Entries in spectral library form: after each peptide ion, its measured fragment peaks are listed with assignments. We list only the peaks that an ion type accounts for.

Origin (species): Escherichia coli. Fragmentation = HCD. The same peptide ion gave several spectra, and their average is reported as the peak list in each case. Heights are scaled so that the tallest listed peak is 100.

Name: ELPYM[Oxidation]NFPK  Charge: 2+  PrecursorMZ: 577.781
    102.055: 23 <a1>
    120.081: 96 <F immonium>
    129.102: 62 <y1-H2O>
    130.087: 27 <y1-NH3>
    136.076: 52 <Y immonium>
    147.113: 46 <y1>
    215.139: 100 <a2>
    225.124: 5 <b2-H2O>
    226.155: 10 <y2-H2O>
    243.134: 7 <b2>
    244.166: 45 <y2>
    391.235: 10 <y3>
    408.158: 15 <internal PYM[Oxidation]>
    409.155: 9 <internal M[Oxidation]NF>
    424.719: 12 <y7-CH4SO++>
    425.148: 9 <internal YM[Oxidation]N>
    456.718: 15 <y7++>
    505.279: 9 <y4>
    522.201: 17 <internal PYM[Oxidation]N>
    588.319: 17 <y5-CH4SO>
    652.317: 12 <y5>
    751.376: 27 <y6-CH4SO>
    815.376: 22 <y6>
    848.431: 21 <y7-CH4SO>
    912.432: 10 <y7>
ID confidence: 99%

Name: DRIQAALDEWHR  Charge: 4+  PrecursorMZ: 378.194
    110.072: 24 <H immonium>
    112.087: 7 <R-NH3 immonium>
    115.087: 17 <internal AA-CO>
    143.082: 10 <internal AA>
    156.593: 2 <y2++>
    157.109: 4 <y1-H2O>
    157.134: 48 <internal AL-CO>
    158.093: 7 <y1-NH3>
    159.092: 19 <W immonium>
    175.119: 69 <y1>
    185.129: 13 <internal AL>
    201.124: 14 <internal LD-CO>
    217.082: 10 <internal DE-CO>
    229.118: 17 <internal LD>
    241.119: 6 <y3-NH3++>
    242.150: 3 <internal IQ>
    245.077: 9 <internal DE>
    249.633: 5 <y3++>
    255.109: 84 <b2-NH3>
    257.143: 6 <b4++>
    270.193: 3 <internal RI>
    272.136: 85 <b2>
    292.661: 2 <b5++>
    294.168: 3 <y2-H2O>
    295.151: 8 <y2-NH3>
    300.156: 7 <internal ALD>
    305.148: 16 <y4-H2O++>
    312.178: 37 <y2>
    314.153: 4 <y4++>
    324.146: 4 <internal WH>
    357.225: 18 <a3>
    358.161: 4 <internal LDE>
    368.193: 3 <b3-NH3>
    371.668: 29 <y5++>
    385.220: 43 <b3>
    398.252: 2 <internal RIQ>
    419.202: 4 <y6-H2O++>
    428.210: 27 <y6++>
    453.190: 2 <internal EWH>
    463.728: 11 <y7++>
    481.234: 5 <y3-NH3>
    482.228: 3 <y3-NH3 13C>
    485.285: 8 <a4>
    496.252: 3 <b4-NH3>
    498.258: 51 <y3>
    513.279: 34 <b4>
    556.321: 18 <a5>
    567.290: 12 <b5-NH3>
    568.215: 2 <internal DEWH>
    584.316: 21 <b5>
    609.288: 8 <y4-H2O>
    627.300: 48 <y4>
    638.327: 5 <b6-NH3>
    655.353: 3 <b6>
    724.320: 5 <y5-H2O>
    725.303: 7 <y5-NH3>
    742.328: 100 <y5>
    855.412: 18 <y6>
    926.450: 3 <y7>
ID confidence: 99%

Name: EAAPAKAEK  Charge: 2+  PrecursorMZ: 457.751
    129.102: 42 <y1-H2O>
    130.086: 15 <y1-NH3>
    147.112: 29 <y1>
    173.092: 32 <a2>
    183.076: 22 <b2-H2O>
    201.087: 41 <b2>
    254.113: 7 <b3-H2O>
    297.191: 18 <internal PAK>
    313.187: 23 <y6-H2O++>
    322.192: 100 <y6++>
    347.191: 17 <y3>
    351.167: 6 <b4-H2O>
    357.710: 31 <y7++>
    448.743: 66 <precursor-H2O++>
    475.287: 13 <y4>
    497.271: 20 <internal PAKAE>
    546.324: 22 <y5>
    625.364: 9 <y6-H2O>
    643.376: 100 <y6>
    714.413: 28 <y7>
    785.455: 9 <y8>
ID confidence: 99%

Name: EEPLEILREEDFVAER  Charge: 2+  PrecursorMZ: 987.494
    157.109: 4 <y1-H2O>
    158.092: 11 <y1-NH3>
    171.113: 6 <internal VA>
    175.119: 86 <y1>
    183.149: 17 <internal PL-CO>
    201.087: 6 <internal AE>
    211.144: 13 <internal PL>
    231.097: 13 <a2>
    241.082: 4 <b2-H2O>
    259.092: 15 <b2>
    287.135: 8 <y2-NH3>
    304.161: 5 <y2>
    358.172: 14 <y3-NH3>
    375.199: 8 <y3>
    451.219: 5 <b4-H2O>
    453.271: 7 <internal PLEI>
    474.267: 4 <y4>
    580.261: 4 <b5-H2O>
    598.272: 6 <b5>
    621.335: 100 <y5>
    688.862: 13 <y11++>
    736.362: 12 <y6>
    849.939: 6 <y14-NH3++>
    858.452: 44 <y14++>
    865.406: 8 <y7>
    922.974: 13 <y15++>
    978.489: 51 <precursor-H2O++>
    994.448: 13 <y8>
    1133.521: 10 <y9-NH3>
    1238.626: 7 <b10>
    1246.606: 13 <y10-NH3>
    1335.645: 8 <b11-H2O>
    1353.653: 57 <b11>
    1359.692: 9 <y11-NH3>
    1488.733: 7 <y12-NH3>
    1500.728: 5 <b12>
    1599.790: 5 <b13>
    1799.872: 12 <b15>
ID confidence: 99%